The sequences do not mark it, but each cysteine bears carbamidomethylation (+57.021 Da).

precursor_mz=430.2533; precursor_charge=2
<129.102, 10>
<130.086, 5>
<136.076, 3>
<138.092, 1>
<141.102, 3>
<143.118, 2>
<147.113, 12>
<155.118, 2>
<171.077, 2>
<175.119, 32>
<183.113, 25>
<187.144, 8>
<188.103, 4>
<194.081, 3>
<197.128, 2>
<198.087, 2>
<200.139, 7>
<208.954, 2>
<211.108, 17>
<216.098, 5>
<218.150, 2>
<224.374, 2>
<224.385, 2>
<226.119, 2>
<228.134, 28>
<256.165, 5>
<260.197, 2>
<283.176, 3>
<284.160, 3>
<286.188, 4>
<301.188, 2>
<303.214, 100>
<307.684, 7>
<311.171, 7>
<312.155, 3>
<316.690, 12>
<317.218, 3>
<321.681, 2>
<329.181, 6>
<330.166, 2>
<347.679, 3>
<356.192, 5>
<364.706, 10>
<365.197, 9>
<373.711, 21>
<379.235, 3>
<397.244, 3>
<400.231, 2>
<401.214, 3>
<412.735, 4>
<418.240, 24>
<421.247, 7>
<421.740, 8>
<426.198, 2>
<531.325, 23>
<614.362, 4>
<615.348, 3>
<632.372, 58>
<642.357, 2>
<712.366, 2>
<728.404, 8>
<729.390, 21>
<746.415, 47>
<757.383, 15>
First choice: LNTIDKR [almost certain]
PTMs: none
Precursor mass error: -0.3 ppm
Intensity explained: 77%
Precursor neutral mass: 858.492 Da
Fragment annotation: y1 (175.119), int(NT-CO) (188.103), int(NT-H2O) (198.087), a2 (200.139), b2-NH3 (211.108), int(NT) (216.098), b2 (228.134), y2-NH3 (286.188), a3 (301.188), y2 (303.214), y5-H2O^2 (307.684), b3-H2O (311.171), b3-NH3 (312.155), y5^2 (316.690), b3 (329.181), int(TID) (330.166), y6-H2O^2 (364.706), y6-NH3^2 (365.197), y6^2 (373.711), y3-H2O (400.231), y3-NH3 (401.214), y3 (418.240), p-H2O^2 (421.247), p-NH3^2 (421.740), y4 (531.325), y5-H2O (614.362), y5-NH3 (615.348), y5 (632.372), y6-H2O (728.404), y6-NH3 (729.390), y6 (746.415)

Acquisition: Experimental condition: organism: Arabidopsis thaliana; strain: Col-0; material: purified chloroplasts from rosette leaves; time: about 9 weeks after sowing; medium: potting mix, short day (10 h light); extract: PreOmics iST lysis, S-trap tryptic digest. enzyme=trypsin. Instrument = Q Exactive HF; fragmentation = HCD.